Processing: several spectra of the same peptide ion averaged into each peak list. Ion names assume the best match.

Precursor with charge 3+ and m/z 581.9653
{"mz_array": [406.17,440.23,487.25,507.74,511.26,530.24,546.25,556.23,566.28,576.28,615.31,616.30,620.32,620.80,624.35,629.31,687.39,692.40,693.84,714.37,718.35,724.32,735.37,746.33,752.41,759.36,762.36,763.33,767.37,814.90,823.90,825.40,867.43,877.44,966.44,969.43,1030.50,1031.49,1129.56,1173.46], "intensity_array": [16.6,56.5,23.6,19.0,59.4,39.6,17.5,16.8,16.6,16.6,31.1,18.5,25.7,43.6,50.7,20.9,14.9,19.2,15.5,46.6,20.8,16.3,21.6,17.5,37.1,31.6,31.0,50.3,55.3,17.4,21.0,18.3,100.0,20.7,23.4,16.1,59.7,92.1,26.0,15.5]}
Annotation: 440.23: y3 +HQR; 511.26: y4 +A; 624.35: y5 +L; 752.41: y6 +Q; 867.43: y7 +N[Deamidated]; 1030.50: y8 +Y; 1129.56: y9 +V; 629.31: y10^2 +Q; 693.84: y11^2 +E; 767.37: y12^2 +F; 823.90: y13^2 +I; 487.25: b4; 615.31: b5 +Q; 714.37: b6 +V; 877.44: b7 +Y; 735.37: y6-NH3; 620.80: y10-NH3^2; 814.90: y13-H2O^2; 576.28: prec-NH3^3; 616.30: b5 isotope
Match: PIFEQVYN[Deamidated]QLAHQR (very high, 98%)
Mods: deamidation on N8; Formula: C79H118N22O23; Matched intensity: 59%; Order taken from the database: H12-R14

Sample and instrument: Biological source: Zea mays. Fragmentation | CID.